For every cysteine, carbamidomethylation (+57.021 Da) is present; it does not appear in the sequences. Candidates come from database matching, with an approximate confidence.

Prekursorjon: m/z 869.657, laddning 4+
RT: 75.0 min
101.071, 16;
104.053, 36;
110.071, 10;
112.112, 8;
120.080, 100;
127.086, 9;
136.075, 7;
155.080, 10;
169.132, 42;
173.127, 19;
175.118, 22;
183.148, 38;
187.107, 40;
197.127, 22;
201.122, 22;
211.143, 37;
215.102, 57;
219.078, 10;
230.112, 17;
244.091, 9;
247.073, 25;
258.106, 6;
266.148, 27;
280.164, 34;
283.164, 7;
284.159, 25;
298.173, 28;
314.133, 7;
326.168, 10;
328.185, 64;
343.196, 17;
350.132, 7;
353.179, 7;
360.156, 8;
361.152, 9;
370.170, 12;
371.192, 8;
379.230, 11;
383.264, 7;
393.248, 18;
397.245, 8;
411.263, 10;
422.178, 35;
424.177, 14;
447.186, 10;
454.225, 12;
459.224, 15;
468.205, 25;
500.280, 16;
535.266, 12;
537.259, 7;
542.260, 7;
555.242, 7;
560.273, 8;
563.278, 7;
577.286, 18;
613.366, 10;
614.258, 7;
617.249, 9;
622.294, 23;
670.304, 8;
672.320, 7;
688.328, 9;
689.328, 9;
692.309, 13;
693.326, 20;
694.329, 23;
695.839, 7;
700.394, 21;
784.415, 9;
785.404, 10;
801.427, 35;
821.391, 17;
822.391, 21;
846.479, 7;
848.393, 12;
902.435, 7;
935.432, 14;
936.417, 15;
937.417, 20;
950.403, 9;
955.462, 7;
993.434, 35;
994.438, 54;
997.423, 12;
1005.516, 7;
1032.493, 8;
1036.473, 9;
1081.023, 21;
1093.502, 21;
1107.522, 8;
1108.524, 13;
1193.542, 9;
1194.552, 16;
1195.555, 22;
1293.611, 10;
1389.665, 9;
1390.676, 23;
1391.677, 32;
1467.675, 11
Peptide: MDISSTISDFMSPGPTDLLSSSLGTSGVDCNRK, probability 0.90
Modified residues: only the fixed ones; Monoisotopic mass: 3474.5953 Da; Share of listed intensity explained: 23%; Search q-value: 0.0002; Source protein: Basic helix-loop-helix ARNT-like protein 1 (BMAL1, O00327); Position in protein: 6-38; Species: Homo sapiens; Measured neutral mass: 3474.599 Da
Matched peaks:
| m/z | ion |
|---|---|
| 104.053 | imm. M |
| 120.080 | imm. F |
| 219.078 | a2 |
| 247.073 | b2 |
| 314.133 | internal-PTD |
| 350.132 | internal-SDF |
| 353.179 | internal-PGPT |
| 360.156 | b3 |
| 447.186 | b4 |
| 468.205 | internal-PGPTD |
| 577.286 | y4 |
| 617.249 | b6-H2O |
| 692.309 | y5 |
| 848.393 | y7 |
| 935.432 | y8 |
| 950.403 | b9 |
| 955.462 | y18++ |
| 1032.493 | y20++ |
| 1036.473 | y9 |
| 1081.023 | y21++ |
| 1093.502 | y10 |
| 1293.611 | y12 |
| 1467.675 | y14 |

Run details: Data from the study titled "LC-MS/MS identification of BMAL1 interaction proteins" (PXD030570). organism=Homo sapiens. Cleavage enzyme: trypsin. Setup: Q Exactive, HCD.